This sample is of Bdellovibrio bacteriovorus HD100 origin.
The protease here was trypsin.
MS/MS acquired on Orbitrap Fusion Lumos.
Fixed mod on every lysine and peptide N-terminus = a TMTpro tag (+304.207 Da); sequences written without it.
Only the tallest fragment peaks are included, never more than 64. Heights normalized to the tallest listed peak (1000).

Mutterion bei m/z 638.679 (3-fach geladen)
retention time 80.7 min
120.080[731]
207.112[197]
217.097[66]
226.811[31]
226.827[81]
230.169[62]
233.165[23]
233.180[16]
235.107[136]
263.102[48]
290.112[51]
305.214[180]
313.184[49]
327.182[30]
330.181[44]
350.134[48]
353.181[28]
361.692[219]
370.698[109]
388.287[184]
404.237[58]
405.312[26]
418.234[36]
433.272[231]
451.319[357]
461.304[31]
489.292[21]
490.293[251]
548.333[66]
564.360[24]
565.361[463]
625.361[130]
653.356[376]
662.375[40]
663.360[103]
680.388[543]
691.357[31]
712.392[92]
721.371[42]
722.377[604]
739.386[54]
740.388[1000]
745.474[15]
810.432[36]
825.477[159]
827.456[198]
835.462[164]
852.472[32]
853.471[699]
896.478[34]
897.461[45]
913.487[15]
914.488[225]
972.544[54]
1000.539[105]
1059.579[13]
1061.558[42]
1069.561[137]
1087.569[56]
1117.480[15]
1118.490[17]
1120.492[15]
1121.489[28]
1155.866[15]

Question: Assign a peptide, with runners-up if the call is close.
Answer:
* QGYSLFSFDNK	firm, 99%

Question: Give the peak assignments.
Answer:
m/z 120.080: imm. F
m/z 207.112: int FS-CO
m/z 217.097: int FS-H2O
m/z 235.107: int FS
m/z 263.102: int FD
m/z 305.214: whole tag
m/z 350.134: int SFD
m/z 433.272: b1
m/z 451.319: y1
m/z 490.293: b2
m/z 548.333: y2-NH3
m/z 565.361: y2
m/z 625.361: a3
m/z 653.356: b3
m/z 662.375: y3-H2O
m/z 663.360: y3-NH3
m/z 680.388: y3
m/z 712.392: a4
m/z 722.377: b4-H2O
m/z 740.388: b4
m/z 810.432: y4-NH3
m/z 825.477: a5
m/z 827.456: y4
m/z 835.462: b5-H2O
m/z 853.471: b5
m/z 896.478: y5-H2O
m/z 897.461: y5-NH3
m/z 914.488: y5
m/z 972.544: a6
m/z 1000.539: b6
m/z 1059.579: a7
m/z 1061.558: y6
m/z 1069.561: b7-H2O
m/z 1087.569: b7

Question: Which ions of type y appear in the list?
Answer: y1, y2, y3, y4, y5 and y6.

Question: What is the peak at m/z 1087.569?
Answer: m/z 1087.569 is assigned as b7, that is, the first 7 residues (QGYSLFS), charge 1+.

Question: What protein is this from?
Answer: Aminomethyltransferase (gcvT, Q6MQ03), residues 295 to 305.